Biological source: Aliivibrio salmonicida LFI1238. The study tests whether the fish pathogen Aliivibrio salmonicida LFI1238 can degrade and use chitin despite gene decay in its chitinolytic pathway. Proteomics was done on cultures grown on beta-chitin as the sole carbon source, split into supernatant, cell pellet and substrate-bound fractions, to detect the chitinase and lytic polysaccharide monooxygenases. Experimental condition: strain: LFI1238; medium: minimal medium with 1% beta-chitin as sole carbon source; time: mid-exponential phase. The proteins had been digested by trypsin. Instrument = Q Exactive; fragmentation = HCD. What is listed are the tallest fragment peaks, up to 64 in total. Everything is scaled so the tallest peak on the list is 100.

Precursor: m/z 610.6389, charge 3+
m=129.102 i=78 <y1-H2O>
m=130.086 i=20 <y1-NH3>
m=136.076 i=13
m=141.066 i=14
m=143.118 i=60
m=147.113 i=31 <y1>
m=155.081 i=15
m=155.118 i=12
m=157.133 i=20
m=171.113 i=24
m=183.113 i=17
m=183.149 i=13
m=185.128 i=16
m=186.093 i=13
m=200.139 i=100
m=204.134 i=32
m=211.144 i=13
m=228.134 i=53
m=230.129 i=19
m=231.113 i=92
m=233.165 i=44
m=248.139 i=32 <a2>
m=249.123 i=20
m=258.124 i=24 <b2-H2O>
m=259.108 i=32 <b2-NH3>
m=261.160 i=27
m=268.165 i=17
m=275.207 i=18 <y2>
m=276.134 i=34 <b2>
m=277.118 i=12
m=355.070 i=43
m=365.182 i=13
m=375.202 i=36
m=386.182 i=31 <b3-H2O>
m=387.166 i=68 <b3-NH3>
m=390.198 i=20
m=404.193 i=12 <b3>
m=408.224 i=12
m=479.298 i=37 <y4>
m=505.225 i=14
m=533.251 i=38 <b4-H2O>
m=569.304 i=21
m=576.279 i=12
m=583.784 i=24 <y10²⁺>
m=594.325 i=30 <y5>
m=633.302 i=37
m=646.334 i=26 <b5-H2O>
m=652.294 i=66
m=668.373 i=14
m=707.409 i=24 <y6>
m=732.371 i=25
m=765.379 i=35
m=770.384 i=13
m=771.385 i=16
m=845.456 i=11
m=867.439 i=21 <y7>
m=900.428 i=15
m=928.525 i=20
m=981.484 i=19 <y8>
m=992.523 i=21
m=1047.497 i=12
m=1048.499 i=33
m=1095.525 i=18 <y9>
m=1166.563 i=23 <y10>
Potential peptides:
- QFQFIANNC(+57.02)LDGFKK, 0.99
Modifications: carbamidomethylation on C9 | Chemical formula: C83H124N22O23S | Error: +1.0 ppm | Intensity explained: 36% | Backbone bonds with an ion: 11 of 14 | Observed mass: 1828.895 Da